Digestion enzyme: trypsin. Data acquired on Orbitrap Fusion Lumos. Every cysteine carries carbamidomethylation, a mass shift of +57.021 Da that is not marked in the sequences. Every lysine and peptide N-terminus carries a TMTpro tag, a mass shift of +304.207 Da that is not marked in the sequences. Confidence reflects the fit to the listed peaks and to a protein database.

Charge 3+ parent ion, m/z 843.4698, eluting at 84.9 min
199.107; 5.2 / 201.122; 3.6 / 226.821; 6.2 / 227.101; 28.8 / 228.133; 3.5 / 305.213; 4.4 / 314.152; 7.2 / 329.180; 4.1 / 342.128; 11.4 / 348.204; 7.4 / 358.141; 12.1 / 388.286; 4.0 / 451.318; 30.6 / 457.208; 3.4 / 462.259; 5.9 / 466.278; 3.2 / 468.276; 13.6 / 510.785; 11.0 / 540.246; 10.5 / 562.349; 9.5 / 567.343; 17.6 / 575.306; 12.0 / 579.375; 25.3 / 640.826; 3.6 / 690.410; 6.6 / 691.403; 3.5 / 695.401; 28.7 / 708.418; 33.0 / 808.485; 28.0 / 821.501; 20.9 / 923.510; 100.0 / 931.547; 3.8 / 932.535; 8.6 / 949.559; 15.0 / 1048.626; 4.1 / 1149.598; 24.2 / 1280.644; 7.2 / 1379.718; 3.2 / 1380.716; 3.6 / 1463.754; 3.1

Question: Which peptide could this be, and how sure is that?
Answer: YVQIDPEMVTVQLEQK
Confidence: very high

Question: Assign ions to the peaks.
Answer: y1 (451.32), y2 (579.38), y3 (708.42), y4 (821.50), y5 (949.56), y6 (1048.63), b1 (468.28), b2 (567.34), b3 (695.40), b4 (808.49), b5 (923.51), b7 (1149.60), b8 (1280.64), b9 (1379.72), y2-NH3 (562.35), y3-H2O (690.41), y5-H2O (931.55), y5-NH3 (932.54), y5-H2O 2+ (466.28), internal-PE-CO (199.11), internal-VT (201.12), internal-PE (227.10), internal-VQ (228.13), internal-TVQ (329.18), internal-DPE (342.13), internal-PEM (358.14), internal-PEMV (457.21), whole tag (305.21), b9 13C (1380.72)